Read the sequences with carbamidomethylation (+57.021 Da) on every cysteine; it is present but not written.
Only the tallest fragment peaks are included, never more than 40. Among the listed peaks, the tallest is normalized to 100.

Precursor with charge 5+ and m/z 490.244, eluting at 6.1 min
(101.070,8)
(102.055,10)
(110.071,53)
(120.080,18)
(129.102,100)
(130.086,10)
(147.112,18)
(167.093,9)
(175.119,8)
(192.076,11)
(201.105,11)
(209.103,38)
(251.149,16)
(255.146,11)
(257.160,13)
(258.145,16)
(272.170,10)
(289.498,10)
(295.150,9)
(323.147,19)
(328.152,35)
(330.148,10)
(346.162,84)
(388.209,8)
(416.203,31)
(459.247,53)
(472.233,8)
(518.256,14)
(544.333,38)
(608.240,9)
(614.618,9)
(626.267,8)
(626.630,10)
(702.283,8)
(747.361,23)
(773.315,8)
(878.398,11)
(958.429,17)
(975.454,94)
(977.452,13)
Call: AHHLIGAGHSSEFKPMTQNEQK
Estimated probability: 90%
Molecular formula: C105H163N33O33S
Monoisotopic mass: 2446.1812 Da
Bond coverage: 8 of 21
Order not fixed by the main ion series: A1-H2, I5-K14, T17-Q18, N19-Q21
Marked peaks: y1+ = 147.112, y4+ = 518.256, y6+ = 747.361, y7+ = 878.398, y8+ = 975.454, b2+ = 209.103, b3+ = 346.162, b4+ = 459.247, y1-H2O+ = 129.102, y1-NH3+ = 130.086, y2-H2O+ = 257.160, y2-NH3+ = 258.145, y8-NH3+ = 958.429, b3-H2O+ = 328.152, int HL = 251.149, int GAGH = 323.147, int PMT = 330.148, int HHL = 388.209, imm. Q = 101.070, imm. E = 102.055, imm. H = 110.071, imm. F = 120.080

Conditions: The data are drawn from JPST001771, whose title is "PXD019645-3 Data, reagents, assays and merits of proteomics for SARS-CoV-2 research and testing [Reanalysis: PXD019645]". Sample conditions: material: cells. Digestion: trypsin. Measured on Orbitrap Fusion Lumos.